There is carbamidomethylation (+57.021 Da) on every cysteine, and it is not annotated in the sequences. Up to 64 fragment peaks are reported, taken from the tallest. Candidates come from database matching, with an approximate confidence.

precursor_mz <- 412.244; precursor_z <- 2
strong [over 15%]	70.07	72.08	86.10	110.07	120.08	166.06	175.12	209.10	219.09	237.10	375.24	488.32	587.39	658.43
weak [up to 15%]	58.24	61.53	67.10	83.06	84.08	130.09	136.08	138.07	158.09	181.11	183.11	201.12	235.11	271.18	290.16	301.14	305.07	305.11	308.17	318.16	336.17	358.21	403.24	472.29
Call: [Formyl]-HAVLSLR
How sure: strong, 90%
Next best: -
PTMs: formylation on the N-terminus; Organism: Sordaria macrospora
Labelled peaks: 175.12 (y1) | 375.24 (y3) | 488.32 (y4) | 587.39 (y5) | 658.43 (y6) | 166.06 (b1) | 237.10 (b2) | 336.17 (b3) | 158.09 (y1-NH3) | 271.18 (y2-NH3) | 358.21 (y3-NH3) | 219.09 (b2-H2O) | 318.16 (b3-H2O) | 138.07 (a1) | 209.10 (a2) | 308.17 (a3) | 403.24 (p-H2O²⁺) | 183.11 (int LS-H2O) | 201.12 (int LS) | 72.08 (immonium V) | 86.10 (immonium L/I) | 110.07 (immonium H)

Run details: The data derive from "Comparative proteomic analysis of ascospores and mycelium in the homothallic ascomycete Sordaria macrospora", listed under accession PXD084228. The biological material was derived from Sordaria macrospora. The enzyme used for digestion was trypsin. Tandem mass spectra were obtained on Q Exactive HF by means of HCD fragmentation.